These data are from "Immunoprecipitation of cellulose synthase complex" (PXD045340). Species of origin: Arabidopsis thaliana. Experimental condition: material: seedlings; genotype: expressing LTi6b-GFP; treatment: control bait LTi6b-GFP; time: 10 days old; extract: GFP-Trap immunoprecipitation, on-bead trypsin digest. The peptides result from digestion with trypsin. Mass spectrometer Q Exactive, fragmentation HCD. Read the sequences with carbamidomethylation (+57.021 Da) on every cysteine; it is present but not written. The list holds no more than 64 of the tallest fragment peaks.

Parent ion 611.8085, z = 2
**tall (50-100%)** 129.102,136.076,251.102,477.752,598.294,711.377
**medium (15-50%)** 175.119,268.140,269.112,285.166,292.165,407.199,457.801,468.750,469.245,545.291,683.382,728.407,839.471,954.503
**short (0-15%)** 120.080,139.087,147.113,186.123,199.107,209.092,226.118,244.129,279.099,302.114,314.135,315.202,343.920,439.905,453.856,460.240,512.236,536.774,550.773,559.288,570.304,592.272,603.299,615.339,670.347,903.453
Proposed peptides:
#1 QRPSEIKDYS [99%]
Modified residues: none
Calculated mass: 1221.5990 Da
Backbone bonds with an ion: 7 of 9
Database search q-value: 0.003
Source protein: Keratin, type I cytoskeletal 16 (KRT16, P08779)
Location: 156-165
Neutral mass: 1221.602 Da
Assignments:
Imm-Y	136.076
int. KD	244.129
y2-H2O	251.102
b2-NH3	268.140
y2	269.112
int. DY	279.099
b2	285.166
int. PSE	314.135
b8-H2O++	468.750
b4	469.245
b8++	477.752
y4	512.236
b9-NH3++	550.773
b9++	559.288
b5	598.294
precursor-NH3++	603.299
a6	683.382
b6	711.377
b7	839.471
b8	954.503